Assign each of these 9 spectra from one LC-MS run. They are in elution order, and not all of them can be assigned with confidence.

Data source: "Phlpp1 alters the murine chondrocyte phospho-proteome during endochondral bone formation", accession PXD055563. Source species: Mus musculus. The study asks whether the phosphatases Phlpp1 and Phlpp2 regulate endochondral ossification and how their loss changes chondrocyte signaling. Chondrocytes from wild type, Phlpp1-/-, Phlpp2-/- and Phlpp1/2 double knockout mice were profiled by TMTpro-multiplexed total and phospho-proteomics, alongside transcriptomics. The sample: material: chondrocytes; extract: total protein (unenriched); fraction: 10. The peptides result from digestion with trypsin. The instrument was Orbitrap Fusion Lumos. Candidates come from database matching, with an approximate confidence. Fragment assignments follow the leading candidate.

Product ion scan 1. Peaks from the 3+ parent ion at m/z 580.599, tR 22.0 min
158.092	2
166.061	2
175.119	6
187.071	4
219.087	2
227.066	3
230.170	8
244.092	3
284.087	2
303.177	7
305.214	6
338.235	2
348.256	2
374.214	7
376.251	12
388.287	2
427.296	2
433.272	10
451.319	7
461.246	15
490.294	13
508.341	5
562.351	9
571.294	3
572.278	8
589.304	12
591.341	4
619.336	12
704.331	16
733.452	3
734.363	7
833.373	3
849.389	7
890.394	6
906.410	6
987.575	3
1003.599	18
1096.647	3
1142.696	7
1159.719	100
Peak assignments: 158.092 [y1-17] | 175.119 [y1] | 187.071 [internal-GE] | 244.092 [internal-DQ] | 303.177 [y3] | 305.214 [tag ion] | 348.256 [a1] | 374.214 [y4] | 376.251 [b1] | 433.272 [b2] | 461.246 [y5] | 490.294 [b3] | 571.294 [y6-18] | 572.278 [y6-17] | 589.304 [y6] | 591.341 [a4] | 619.336 [b4] | 704.331 [y7] | 734.363 [b5] | 833.373 [y8] | 849.389 [b6] | 890.394 [y9] | 906.410 [b7]
Shortlist:
1. [+304.2071]-AGGEDDGEDQSAGAR picked at isotope +1: high
PTMs: a TMTpro tag on the N-terminus
Explained intensity: 49%
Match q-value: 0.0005

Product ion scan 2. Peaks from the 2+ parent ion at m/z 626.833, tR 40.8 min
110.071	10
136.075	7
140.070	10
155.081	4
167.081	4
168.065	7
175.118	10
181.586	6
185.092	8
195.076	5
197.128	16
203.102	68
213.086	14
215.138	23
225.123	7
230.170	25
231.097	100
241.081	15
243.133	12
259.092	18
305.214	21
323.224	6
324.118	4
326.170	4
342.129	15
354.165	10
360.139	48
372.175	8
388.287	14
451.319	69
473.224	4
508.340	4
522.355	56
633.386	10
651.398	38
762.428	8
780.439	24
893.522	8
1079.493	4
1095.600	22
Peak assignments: 203.102 [a2] | 213.086 [b2-18] | 215.138 [internal-EL-28] | 225.123 [internal-EL-18] | 231.097 [b2] | 241.081 [internal-EE-18] | 243.133 [internal-EL] | 259.092 [internal-EE] | 305.214 [tag ion] | 342.129 [b3-18] | 354.165 [internal-EEL-18] | 360.139 [b3] | 372.175 [internal-EEL] | 451.319 [y1] | 473.224 [b4] | 522.355 [y2] | 633.386 [y3-18] | 651.398 [y3] | 762.428 [y4-18] | 780.439 [y4] | 893.522 [y5]
Shortlist:
1. TEELEEAK[+304.2071]: high
PTMs: a TMTpro tag on K8
Explained intensity: 77%
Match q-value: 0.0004

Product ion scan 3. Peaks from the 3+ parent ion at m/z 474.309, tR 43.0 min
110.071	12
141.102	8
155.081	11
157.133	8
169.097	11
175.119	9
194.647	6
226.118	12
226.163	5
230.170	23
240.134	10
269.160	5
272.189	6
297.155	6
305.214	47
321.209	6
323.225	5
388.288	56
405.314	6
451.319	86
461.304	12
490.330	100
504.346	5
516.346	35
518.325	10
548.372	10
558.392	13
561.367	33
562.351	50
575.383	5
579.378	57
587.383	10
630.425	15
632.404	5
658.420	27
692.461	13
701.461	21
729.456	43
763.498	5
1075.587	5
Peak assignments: 141.102 [internal-PA-28] | 155.081 [internal-GP] | 169.097 [internal-PA] | 226.118 [internal-GPA] | 226.163 [y1^2] | 240.134 [internal-PAA] | 297.155 [internal-GPAA] | 305.214 [tag ion] | 405.314 [a1] | 451.319 [y1] | 490.330 [b2] | 561.367 [y2-18] | 562.351 [y2-17] | 579.378 [y2] | 587.383 [b3] | 630.425 [a4] | 658.420 [b4] | 692.461 [y3] | 701.461 [a5] | 729.456 [b5] | 763.498 [y4]
Shortlist:
1. K[+304.2071]GPAAIQK[+304.2071]: fairly high
PTMs: a TMTpro tag on K1 and a TMTpro tag on K8
Explained intensity: 71%
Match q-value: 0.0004

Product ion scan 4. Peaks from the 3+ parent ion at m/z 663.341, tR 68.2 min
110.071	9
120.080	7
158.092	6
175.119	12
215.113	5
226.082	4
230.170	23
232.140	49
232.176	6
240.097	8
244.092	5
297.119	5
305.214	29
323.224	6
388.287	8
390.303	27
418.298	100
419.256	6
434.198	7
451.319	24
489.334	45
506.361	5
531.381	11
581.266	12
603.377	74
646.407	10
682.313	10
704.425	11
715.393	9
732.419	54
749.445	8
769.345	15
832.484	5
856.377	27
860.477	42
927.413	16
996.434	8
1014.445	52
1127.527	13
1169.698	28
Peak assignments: 120.080 [immonium F] | 158.092 [y1-17] | 175.119 [y1] | 215.113 [y2-17] | 226.082 [internal-NE-18] | 232.140 [y2] | 244.092 [internal-NE] | 305.214 [tag ion] | 390.303 [a1] | 418.298 [b1] | 434.198 [y4] | 489.334 [b2] | 581.266 [y5] | 603.377 [b3] | 682.313 [y6] | 704.425 [a4] | 715.393 [b4-17] | 732.419 [b4] | 769.345 [y7] | 832.484 [a5] | 856.377 [y8] | 860.477 [b5] | 927.413 [y9] | 996.434 [y10-18] | 1014.445 [y10] | 1127.527 [y11]
Shortlist:
1. [+304.2071]-IANEQISASSTFSDGR picked at isotope +1: high
PTMs: a TMTpro tag on the N-terminus
Explained intensity: 80%
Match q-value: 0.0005

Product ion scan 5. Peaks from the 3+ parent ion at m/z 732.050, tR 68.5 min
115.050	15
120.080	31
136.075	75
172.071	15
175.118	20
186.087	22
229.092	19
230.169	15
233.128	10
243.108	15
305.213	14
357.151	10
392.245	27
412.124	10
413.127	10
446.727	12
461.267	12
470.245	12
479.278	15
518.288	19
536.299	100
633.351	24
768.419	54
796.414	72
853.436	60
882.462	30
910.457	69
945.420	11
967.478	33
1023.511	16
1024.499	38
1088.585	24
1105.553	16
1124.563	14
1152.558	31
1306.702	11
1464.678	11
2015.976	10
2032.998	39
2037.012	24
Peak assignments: 175.118 [y1] | 305.213 [tag ion] | 392.245 [y7-17^2] | 1088.585 [y9] | 1105.553 [b8] | 1464.678 [b11]
Shortlist:
1. [+304.2071]-GNRGDSVDQC[+57.0215]ALIQSIR picked at isotope +1: low

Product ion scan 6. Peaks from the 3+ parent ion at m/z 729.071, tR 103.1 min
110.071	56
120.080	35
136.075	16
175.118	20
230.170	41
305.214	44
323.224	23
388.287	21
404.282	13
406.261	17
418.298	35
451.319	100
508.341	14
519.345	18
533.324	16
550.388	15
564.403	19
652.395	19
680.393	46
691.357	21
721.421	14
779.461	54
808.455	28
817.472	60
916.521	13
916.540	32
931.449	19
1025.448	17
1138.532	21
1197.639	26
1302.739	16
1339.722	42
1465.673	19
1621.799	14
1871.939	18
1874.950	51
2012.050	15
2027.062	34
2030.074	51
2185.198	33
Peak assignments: 305.214 [tag ion] | 451.319 [y1] | 564.403 [y2] | 691.357 [b4] | 1197.639 [y8] | 1621.799 [b13] | 2185.198 [parent]
Shortlist:
1. [+304.2071]-GDVDLALPNVEGDLK[+304.2071] + a sodium ion in place of a proton (+21.982 Da) (site open): very low

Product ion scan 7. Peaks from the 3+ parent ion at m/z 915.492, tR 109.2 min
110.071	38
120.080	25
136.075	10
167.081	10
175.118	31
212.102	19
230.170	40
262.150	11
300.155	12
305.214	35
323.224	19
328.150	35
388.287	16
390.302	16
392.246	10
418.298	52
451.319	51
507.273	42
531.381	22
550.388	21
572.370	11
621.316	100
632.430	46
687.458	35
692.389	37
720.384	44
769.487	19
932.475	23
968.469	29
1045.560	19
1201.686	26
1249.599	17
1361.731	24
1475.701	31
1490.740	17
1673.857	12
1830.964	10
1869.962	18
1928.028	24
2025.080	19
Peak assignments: 120.080 [immonium F] | 305.214 [tag ion] | 392.246 [b1] | 451.319 [y1] | 507.273 [b2] | 550.388 [y2] | 621.316 [b3] | 692.389 [a4] | 720.384 [b4] | 1249.599 [b9] | 1490.740 [b11] | 1830.964 [y13] | 1928.028 [y14] | 2025.080 [y15]
Shortlist:
1. [+304.2071]-SDNVPPPTDLQFVELTDVK[+304.2071] + a sodium ion in place of a proton (+21.982 Da) (site open): fairly high

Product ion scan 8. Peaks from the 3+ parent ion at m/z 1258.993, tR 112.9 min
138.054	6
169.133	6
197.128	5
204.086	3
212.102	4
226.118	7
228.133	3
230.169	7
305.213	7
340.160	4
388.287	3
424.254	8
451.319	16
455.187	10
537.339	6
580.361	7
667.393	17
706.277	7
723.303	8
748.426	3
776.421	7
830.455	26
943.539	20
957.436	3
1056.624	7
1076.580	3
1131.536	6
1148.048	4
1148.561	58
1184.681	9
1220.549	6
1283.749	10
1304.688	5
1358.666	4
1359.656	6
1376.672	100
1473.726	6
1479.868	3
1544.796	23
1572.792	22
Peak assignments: 169.133 [internal-PV-28] | 197.128 [internal-PV] | 212.102 [internal-PN] | 226.118 [internal-PQ] | 228.133 [internal-VQ] | 305.213 [tag ion] | 340.160 [internal-PQN] | 424.254 [internal-PVVQ] | 451.319 [y1] | 455.187 [internal-PQND] | 537.339 [internal-PVVQI] | 580.361 [y2] | 667.393 [y3] | 748.426 [a4] | 776.421 [b4] | 830.455 [y4] | 943.539 [y5] | 1056.624 [y6] | 1131.536 [b7-17] | 1148.048 [b18^2] | 1148.561 [b7] | 1184.681 [y7] | 1283.749 [y8] | 1304.688 [y21-18^2] | 1358.666 [b9-18] | 1376.672 [b9] | 1473.726 [b10] | 1479.868 [y10] | 1544.796 [a11] | 1572.792 [b11]
Shortlist:
1. [+304.2071]-DRAEWADIDPVPQNDGPNPVVQIIYSEK[+304.2071] picked at isotope +1: high
PTMs: a TMTpro tag on the N-terminus and a TMTpro tag on K28
Explained intensity: 89%
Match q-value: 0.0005

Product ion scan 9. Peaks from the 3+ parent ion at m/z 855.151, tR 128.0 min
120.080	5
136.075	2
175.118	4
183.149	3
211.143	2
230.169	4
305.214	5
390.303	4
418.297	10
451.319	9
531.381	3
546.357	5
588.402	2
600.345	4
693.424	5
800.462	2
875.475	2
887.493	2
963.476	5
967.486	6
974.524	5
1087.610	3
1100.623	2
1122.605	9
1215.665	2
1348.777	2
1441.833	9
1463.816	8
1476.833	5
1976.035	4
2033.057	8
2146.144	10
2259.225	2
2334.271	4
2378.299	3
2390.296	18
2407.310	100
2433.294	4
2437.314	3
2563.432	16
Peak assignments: 175.118 [y1] | 305.214 [tag ion] | 390.303 [a1] | 418.297 [b1] | 531.381 [b2] | 588.402 [b3] | 600.345 [y5] | 800.462 [y7] | 887.493 [y8] | 974.524 [y9] | 1087.610 [y10] | 1122.605 [b9] | 1215.665 [y11] | 1348.777 [b11] | 1441.833 [y13] | 1476.833 [b12] | 1976.035 [y19] | 2033.057 [y20] | 2146.144 [y21] | 2563.432 [parent]
Shortlist:
1. [+304.2071]-LLGPSAAADILQLSSSLPLQSR with a sodium ion in place of a proton (+21.982 Da) (unlocalised): fairly high